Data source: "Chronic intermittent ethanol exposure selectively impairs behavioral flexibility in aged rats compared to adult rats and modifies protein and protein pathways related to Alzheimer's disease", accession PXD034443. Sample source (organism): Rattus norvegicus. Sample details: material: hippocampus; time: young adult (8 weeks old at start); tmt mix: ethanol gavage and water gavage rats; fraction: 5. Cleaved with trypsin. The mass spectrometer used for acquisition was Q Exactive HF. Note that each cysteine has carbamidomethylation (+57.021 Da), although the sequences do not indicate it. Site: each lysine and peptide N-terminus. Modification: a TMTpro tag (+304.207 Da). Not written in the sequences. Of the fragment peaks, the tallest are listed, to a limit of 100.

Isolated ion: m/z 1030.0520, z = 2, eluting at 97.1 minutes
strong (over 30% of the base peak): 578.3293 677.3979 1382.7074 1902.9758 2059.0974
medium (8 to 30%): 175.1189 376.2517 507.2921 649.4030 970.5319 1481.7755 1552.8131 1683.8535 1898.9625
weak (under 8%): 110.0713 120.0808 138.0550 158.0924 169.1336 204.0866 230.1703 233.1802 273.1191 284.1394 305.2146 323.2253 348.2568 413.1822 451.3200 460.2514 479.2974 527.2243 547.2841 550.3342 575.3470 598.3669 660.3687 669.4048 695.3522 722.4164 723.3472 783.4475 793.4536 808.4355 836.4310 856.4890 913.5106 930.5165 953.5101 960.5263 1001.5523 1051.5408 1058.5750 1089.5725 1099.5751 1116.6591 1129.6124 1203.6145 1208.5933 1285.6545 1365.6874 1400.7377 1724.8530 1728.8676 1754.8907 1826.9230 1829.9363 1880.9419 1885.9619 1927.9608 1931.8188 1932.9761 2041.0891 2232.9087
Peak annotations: y1 = 175.1189; y4 = 460.2514; y5 = 547.2841; y6 = 660.3687; y8 = 856.4890; y9 = 913.5106; y10 = 970.5319; y11 = 1099.5751; y12 = 1285.6545; y13 = 1382.7074; y14 = 1481.7755; y15 = 1552.8131; y16 = 1683.8535; b1 = 376.2517; b2 = 507.2921; b3 = 578.3293; b4 = 677.3979; b6 = 960.5263; b7 = 1089.5725; b9 = 1203.6145; y1-NH3 = 158.0924; y2-NH3 = 273.1191; y10-NH3 = 953.5101; y13-NH3 = 1365.6874; a1 = 348.2568; a2 = 479.2974; a3 = 550.3342; a4 = 649.4030; parent = 2059.0974; internal PW = 284.1394; internal PWE = 413.1822; internal PWEGG = 527.2243; cleaved tag = 305.2146
Top hit: AMAVPWEGGPVLSAVDR (prob. 99%)
Modifications: only the fixed ones
Chemical formula: C86[13C]7H148N22[15N]2O26S
Share of listed intensity explained: 74%
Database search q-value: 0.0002
Order not fixed by the main ion series: P10-V11, A14-D16